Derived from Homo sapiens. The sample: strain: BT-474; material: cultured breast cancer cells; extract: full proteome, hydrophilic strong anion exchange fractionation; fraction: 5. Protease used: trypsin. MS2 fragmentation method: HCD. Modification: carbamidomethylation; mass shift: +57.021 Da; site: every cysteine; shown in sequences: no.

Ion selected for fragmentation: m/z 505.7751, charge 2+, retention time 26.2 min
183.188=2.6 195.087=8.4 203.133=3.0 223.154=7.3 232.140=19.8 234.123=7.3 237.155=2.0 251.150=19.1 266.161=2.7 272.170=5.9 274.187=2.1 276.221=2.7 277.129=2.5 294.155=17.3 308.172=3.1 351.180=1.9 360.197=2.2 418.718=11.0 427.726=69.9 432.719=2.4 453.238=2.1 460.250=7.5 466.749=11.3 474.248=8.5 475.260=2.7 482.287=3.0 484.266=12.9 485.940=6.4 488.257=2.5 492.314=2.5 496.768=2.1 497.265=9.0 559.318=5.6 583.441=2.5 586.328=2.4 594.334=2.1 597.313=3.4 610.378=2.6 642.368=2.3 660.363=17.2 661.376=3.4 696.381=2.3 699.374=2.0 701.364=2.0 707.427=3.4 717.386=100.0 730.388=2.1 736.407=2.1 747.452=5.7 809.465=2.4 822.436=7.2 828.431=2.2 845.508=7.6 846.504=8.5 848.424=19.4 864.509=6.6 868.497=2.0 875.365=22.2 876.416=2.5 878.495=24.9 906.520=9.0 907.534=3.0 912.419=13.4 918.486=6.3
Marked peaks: y2 (232.14), y4 (460.25), y5 (559.32), y6 (660.36), y7 (717.39), y8++ (427.73), b2 (294.16), b3 (351.18), b8++ (418.72), y7-H2O (699.37), a2 (266.16), prec-H2O++ (496.77), internal HG (195.09)
Best candidate: (+43.01)-LHGTVVEGR
Probability: 90%
Could also be: none close
Mods: carbamylation on the N-terminus | Chemical formula: C42H71N15O14 | Calculated mass: 1009.5305 Da | Precursor mass error: +5.1 ppm | Bond coverage: 7 of 8 | Precursor neutral mass: 1009.536 Da | Order not fixed by the main ion series: V6-E7